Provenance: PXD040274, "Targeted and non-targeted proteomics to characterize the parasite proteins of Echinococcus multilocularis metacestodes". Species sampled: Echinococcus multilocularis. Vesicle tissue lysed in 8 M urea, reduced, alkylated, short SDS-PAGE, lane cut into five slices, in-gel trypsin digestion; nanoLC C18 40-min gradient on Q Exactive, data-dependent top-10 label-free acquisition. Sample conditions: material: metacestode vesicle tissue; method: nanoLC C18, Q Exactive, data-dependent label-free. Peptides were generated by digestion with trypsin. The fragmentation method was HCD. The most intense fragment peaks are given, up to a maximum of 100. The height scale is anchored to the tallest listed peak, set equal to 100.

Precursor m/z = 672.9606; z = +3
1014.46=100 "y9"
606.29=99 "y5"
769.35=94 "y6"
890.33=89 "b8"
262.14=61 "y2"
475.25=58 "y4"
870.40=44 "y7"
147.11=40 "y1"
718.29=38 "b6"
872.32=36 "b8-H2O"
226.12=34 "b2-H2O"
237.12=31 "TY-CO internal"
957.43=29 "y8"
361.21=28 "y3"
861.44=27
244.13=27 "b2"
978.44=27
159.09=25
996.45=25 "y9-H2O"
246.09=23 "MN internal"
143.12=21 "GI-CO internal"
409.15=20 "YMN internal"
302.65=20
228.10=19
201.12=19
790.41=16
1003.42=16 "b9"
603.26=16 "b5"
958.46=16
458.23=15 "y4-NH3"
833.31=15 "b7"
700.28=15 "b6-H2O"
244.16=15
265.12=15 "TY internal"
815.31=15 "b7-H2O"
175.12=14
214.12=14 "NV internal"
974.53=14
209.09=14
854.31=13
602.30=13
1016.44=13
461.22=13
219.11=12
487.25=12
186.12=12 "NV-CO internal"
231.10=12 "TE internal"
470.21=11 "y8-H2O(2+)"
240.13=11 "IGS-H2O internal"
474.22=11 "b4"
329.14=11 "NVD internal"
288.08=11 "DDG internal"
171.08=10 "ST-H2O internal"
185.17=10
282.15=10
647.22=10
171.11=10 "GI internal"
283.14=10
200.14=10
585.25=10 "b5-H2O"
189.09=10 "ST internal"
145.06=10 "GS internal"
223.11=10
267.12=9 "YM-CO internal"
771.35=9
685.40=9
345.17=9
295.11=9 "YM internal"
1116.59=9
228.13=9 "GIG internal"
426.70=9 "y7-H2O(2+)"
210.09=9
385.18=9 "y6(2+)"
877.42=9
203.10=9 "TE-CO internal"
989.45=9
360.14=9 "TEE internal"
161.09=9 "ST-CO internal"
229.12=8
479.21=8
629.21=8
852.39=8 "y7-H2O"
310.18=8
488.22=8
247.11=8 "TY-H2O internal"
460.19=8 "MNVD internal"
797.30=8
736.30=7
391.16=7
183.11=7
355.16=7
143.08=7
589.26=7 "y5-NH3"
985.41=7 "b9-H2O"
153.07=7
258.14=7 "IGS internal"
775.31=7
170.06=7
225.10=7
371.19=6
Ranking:
#1 DKTEEDDGIGSTYMNVDK | firm
Monoisotopic mass: 2015.8630 Da
Order taken from the database: D1-K2, T3-E4